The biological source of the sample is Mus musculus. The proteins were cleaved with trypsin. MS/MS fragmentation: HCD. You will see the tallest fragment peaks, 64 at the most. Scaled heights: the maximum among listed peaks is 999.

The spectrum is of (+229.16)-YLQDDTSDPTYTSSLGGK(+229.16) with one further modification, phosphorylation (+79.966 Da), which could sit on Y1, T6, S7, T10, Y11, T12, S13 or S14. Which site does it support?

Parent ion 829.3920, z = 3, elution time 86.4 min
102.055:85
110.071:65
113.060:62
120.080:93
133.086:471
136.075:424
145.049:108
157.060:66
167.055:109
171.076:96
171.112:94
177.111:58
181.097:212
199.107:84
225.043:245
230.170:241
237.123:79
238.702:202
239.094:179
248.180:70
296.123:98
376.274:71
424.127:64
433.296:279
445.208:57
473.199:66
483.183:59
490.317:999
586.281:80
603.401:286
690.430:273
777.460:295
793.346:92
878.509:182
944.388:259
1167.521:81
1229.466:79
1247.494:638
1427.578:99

The modification is assigned to Y1: (+229.16)-Y(+79.97)LQDDTSDPTYTSSLGGK(+229.16). The ions b1+ at 473.199, b2+ at 586.281 and b5+ at 944.388 fit Y1 and not T6. Y1 accounts for b1+ at 473.199, b2+ at 586.281 and b5+ at 944.388, which S7 cannot do. b2+ at 586.281, b5+ at 944.388 and b8+ at 1247.494: consistent with Y1, not with T10.

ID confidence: 99%
Fragment annotation: 490.317 [y3+]; 1247.494 [b8+]; 136.075 [Imm-Y]; 777.460 [y6+]; 603.401 [y4+]; 433.296 [y2+]; 690.430 [y5+]; 944.388 [b5+]; 230.170 [tag ion]; 181.097 [internal PT-H2O]; 878.509 [y7+]; 1427.578 [b10-H2O+]; 171.112 [internal LG]; 199.107 [internal PT]; 586.281 [b2+]; 376.274 [y1+]; 473.199 [b1+]; 445.208 [a1+]